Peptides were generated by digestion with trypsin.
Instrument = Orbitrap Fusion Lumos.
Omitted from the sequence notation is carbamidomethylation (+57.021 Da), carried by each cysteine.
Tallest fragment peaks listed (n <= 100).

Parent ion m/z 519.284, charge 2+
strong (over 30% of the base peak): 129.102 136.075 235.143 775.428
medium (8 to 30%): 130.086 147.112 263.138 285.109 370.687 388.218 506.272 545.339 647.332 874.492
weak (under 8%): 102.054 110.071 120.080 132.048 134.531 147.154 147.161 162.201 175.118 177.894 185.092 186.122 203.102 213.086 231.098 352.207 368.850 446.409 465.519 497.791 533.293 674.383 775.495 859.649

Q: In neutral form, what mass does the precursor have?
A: Take the m/z, subtract 1.00728, multiply what remains by 2, and you get 1036.553 Da.

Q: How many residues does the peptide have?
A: A total of 8 residues.

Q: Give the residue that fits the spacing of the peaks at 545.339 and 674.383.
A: Delta = 129.044; match: glutamate (E) (residue mass 129.043).

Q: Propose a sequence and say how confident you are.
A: YVTEERLK (confident)

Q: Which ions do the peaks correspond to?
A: 102.054 -> immonium E, 129.102 -> y1-H2O, 130.086 -> y1-NH3, 136.075 -> immonium Y, 147.112 -> y1, 203.102 -> int TE-CO, 213.086 -> int TE-H2O, 231.098 -> int TE, 235.143 -> a2, 263.138 -> b2, 388.218 -> y6++, 545.339 -> y4, 674.383 -> y5, 775.428 -> y6, 874.492 -> y7

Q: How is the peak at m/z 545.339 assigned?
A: At m/z 545.339: y4, corresponding to the last 4 residues (ERLK), charge 1+.

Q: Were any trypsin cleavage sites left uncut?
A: missed=1; after R6.

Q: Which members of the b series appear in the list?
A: b2.

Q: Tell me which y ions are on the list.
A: y1, y4, y5, y6 and y7.